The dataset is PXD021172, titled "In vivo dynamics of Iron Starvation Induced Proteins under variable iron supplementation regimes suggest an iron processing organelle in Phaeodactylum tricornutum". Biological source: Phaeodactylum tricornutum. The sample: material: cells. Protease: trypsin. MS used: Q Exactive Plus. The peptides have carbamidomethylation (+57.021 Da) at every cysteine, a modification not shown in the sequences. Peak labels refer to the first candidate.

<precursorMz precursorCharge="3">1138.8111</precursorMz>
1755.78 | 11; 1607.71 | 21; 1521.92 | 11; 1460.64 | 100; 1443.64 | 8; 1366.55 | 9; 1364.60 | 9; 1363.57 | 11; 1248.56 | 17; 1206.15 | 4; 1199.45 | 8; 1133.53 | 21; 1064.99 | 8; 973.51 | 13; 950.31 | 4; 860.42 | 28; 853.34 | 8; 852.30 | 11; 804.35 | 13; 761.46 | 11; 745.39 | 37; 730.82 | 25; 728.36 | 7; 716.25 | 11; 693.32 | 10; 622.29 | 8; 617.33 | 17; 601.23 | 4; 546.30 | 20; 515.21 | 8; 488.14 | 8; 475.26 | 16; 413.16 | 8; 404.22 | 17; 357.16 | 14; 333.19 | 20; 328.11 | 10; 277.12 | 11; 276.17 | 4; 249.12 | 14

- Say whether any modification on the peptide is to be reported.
  No modification to report.

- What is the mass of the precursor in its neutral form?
  From (m/z − 1.00728) × 3 we get 3413.411 Da.

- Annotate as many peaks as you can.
  276.17 = y2 +TR; 333.19 = y3 +G; 404.22 = y4 +A; 475.26 = y5 +A; 546.30 = y6 +A; 617.33 = y7 +A; 745.39 = y8 +Q; 860.42 = y9 +D; 973.51 = y10 +L; 1133.53 = y11 +C; 1248.56 = y12 +D; 1363.57 = y13 +D; 1460.64 = y14 +P; 730.82 = y14(2+); 1607.71 = y15 +F; 804.35 = y15(2+); 1064.99 = y19(2+); 277.12 = b2 +FE; 622.29 = b5 +PTF; 693.32 = b6 +A; 1199.45 = b10; 728.36 = y8-17; 249.12 = a2; 328.11 = internal-PDD; 488.14 = internal-PDDC; 601.23 = internal-PDDCL; 716.25 = internal-PDDCLD

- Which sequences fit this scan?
    FEPTFACCDASCLTFFPDDCLDQAAAAGTR, 99%

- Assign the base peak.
  m/z 1460.64 is due to y14, that is, the last 14 residues (PDDCLDQAAAAGTR), charge 1+.

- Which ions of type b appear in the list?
  b2, b5, b6 and b10.